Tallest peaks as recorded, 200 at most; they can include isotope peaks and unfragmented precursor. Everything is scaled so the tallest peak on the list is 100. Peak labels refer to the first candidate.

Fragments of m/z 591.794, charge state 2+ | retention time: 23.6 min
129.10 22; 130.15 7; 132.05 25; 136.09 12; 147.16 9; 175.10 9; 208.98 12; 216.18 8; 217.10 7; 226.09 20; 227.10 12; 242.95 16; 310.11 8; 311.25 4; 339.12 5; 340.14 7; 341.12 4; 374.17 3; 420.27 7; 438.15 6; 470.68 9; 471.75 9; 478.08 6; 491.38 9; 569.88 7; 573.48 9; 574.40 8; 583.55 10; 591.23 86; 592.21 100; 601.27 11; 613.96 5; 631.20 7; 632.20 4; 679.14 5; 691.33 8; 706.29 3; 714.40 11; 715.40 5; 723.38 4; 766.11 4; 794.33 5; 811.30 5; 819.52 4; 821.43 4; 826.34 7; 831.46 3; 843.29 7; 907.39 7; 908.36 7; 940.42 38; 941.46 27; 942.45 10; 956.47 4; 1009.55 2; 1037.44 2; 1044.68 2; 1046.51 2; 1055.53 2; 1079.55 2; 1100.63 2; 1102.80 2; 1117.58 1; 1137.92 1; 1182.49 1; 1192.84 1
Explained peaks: 147.16 y1 +K, 310.11 y2 +Y, 438.15 y3 +Q, 601.27 y4 +Y, 714.40 y5 +I, 843.29 y6 +E, 940.42 y7 +P, 470.68 y7^2, 242.95 b2 +NQ, 340.14 b3 +P, 129.10 y1-H2O, 420.27 y3-H2O, 826.34 y6-NH3, 226.09 b2-NH3, 136.09 imm(Y), 715.40 y5 M+1, 941.46 y7 M+1
Peptide candidates: {"NQPEIYQYK": "99%"}
Formula: C54H79N13O17; Calculated mass: 1181.5717 Da; Explained intensity: 33%; Measured neutral mass: 1181.573 Da; Order taken from the database: N1-Q2

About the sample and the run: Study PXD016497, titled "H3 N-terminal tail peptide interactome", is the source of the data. The origin of the sample is Xenopus laevis. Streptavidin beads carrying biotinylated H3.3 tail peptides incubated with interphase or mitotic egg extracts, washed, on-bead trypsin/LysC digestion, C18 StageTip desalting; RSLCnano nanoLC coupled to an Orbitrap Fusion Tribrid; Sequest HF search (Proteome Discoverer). Digested with trypsin. Fragmentation type: HCD. Fragment masses are of low resolution, good to about 0.5 m/z.